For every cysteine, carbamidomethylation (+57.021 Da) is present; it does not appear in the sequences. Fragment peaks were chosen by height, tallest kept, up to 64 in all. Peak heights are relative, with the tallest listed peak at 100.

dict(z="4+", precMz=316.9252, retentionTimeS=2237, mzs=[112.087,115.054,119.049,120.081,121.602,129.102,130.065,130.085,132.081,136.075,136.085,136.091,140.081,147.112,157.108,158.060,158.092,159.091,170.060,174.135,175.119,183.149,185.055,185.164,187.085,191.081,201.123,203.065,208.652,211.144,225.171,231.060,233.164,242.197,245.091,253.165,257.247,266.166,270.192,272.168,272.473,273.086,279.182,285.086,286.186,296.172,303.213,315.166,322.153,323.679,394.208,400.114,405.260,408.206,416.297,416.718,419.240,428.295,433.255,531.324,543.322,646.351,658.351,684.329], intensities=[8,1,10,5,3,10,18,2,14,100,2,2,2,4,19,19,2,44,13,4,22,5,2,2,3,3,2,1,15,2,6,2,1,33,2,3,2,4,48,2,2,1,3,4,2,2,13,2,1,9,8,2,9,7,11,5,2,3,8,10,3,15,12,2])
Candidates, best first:
#1 RLYWDDLKR (confidence 0.99)
Modifications: none
Chemical formula: C58H89N17O15
Calculated mass: 1263.6724 Da
Matched intensity: 68%
Bond coverage: 7 of 8
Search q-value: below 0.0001
Taxon: Homo sapiens
Neutral mass: 1263.672 Da
Order taken from the database: R1-L2
Ion assignments: 175.119 (y1) | 303.213 (y2) | 416.297 (y3) | 208.652 (y3++) | 531.324 (y4) | 266.166 (y4++) | 646.351 (y5) | 323.679 (y5++) | 416.718 (y6++) | 270.192 (b2) | 433.255 (b3) | 157.108 (y1-H2O) | 158.092 (y1-NH3) | 286.186 (y2-NH3) | 315.166 (y5-NH3++) | 408.206 (y6-NH3++) | 253.165 (b2-NH3) | 242.197 (a2) | 405.260 (a3) | 203.065 (int. DD-CO) | 231.060 (int. DD) | 112.087 (Imm-R-NH3) | 136.075 (Imm-Y) | 159.091 (Imm-W)

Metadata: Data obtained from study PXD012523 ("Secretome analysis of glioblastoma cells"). The sample comes from Homo sapiens. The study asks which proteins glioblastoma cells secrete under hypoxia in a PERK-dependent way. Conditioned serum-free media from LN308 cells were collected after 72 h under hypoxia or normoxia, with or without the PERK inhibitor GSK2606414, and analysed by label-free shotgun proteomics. The peptides result from digestion with trypsin. Acquired on Q Exactive with HCD.